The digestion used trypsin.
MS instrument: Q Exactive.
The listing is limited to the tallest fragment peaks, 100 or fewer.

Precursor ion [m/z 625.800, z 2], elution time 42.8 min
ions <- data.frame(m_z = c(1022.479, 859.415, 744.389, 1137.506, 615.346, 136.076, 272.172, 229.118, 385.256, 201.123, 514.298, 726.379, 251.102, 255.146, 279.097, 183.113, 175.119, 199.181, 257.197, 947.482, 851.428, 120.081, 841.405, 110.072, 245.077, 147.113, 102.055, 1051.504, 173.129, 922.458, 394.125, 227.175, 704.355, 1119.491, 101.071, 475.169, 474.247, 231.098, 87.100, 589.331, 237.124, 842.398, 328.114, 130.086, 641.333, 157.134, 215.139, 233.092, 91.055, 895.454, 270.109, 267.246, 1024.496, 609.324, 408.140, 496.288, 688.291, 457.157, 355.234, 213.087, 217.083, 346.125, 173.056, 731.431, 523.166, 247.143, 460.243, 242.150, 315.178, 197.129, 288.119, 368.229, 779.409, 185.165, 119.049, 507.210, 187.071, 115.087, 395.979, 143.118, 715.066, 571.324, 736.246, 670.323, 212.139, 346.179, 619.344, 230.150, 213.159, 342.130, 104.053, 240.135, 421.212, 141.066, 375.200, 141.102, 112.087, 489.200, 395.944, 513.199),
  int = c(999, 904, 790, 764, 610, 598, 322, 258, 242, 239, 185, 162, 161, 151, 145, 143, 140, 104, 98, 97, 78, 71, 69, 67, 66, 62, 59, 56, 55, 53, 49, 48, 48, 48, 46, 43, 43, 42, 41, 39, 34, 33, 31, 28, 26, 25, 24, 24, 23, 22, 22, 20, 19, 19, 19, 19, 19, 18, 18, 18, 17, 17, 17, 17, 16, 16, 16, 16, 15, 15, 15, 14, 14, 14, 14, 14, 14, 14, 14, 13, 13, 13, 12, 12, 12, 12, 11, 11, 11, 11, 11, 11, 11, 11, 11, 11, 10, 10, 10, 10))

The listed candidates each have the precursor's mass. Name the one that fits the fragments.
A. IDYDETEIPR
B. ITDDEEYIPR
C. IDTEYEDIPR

IDYDETEIPR, candidate A. b and y ions matched: 11 for A, 5 for B and 6 for C.

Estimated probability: 0.99
Annotation: {"1022.479": "y8", "859.415": "y7", "744.389": "y6", "1137.506": "y9", "615.346": "y5", "136.076": "Imm-Y", "272.172": "y2", "229.118": "b2", "385.256": "y3", "201.123": "a2", "514.298": "y4", "726.379": "y6-H2O", "251.102": "DY-CO internal", "255.146": "y2-NH3", "279.097": "DY internal", "175.119": "y1", "841.405": "y7-H2O", "245.077": "DE internal", "102.055": "Imm-E", "394.125": "DYD internal", "1119.491": "y9-H2O", "475.169": "DETE internal", "231.098": "ET internal", "328.114": "DET-H2O internal", "408.140": "YDE internal", "496.288": "y4-H2O", "213.087": "ET-H2O internal", "217.083": "DE-CO internal", "346.125": "DET internal", "523.166": "DYDE internal", "368.229": "y3-NH3", "507.210": "b4", "112.087": "Imm-R-NH3", "489.200": "b4-H2O"}